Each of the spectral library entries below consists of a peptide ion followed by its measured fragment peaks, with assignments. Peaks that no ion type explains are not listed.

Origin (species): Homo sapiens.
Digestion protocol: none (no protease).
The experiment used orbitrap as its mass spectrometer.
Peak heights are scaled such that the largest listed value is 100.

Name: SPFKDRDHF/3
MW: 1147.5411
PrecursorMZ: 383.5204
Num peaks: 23
84.081 19 imm(K-NH3)
110.071 25 imm(H)
112.087 2 imm(R-NH3)
120.081 100 imm(F)
157.097 22 a_2
166.086 27 y_1
185.092 8 b_2
217.133 15 int. PF-CO
245.128 4 int. PF
276.169 3 int. FK
303.144 6 y_2
354.510 35 y_8^3
423.706 3 b_7^2
492.235 3 b_8^2
515.255 2 int. KDRD
531.261 12 y_8^2
574.273 4 y_4
689.300 19 y_5
759.376 4 int. PFKDRD
799.384 45 y_6-H2O
817.389 51 y_6
946.446 23 y_7-H2O
964.461 74 y_7
Probability: 99%

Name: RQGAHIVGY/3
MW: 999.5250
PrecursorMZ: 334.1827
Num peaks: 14
72.082 9 imm(V)
86.097 46 imm(L/I)
110.072 31 imm(H)
136.076 75 imm(Y)
182.081 22 y_1
209.103 4 int. AH
239.102 3 y_2
251.150 2 int. HI
322.187 3 int. AHI
328.507 1 precursor-NH3^3
413.225 13 b_4
522.288 26 a_5
550.284 100 b_5
663.373 10 b_6
Probability: 99%

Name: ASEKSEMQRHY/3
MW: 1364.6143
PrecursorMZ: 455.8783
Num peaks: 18
102.055 26 imm(E)
110.071 53 imm(H)
112.087 37 imm(R-NH3)
136.076 100 imm(Y)
159.076 18 b_2
182.081 24 y_1
319.138 18 y_2
432.198 24 y_6^2
475.708 25 y_7^2
524.253 36 b_9^2
539.760 66 y_8^2
595.283 19 y_9-H2O^2
603.298 18 y_4
604.286 19 y_9^2
734.342 22 y_5
863.390 12 y_6
950.416 90 y_7
1294.575 66 y_10
Probability: 99%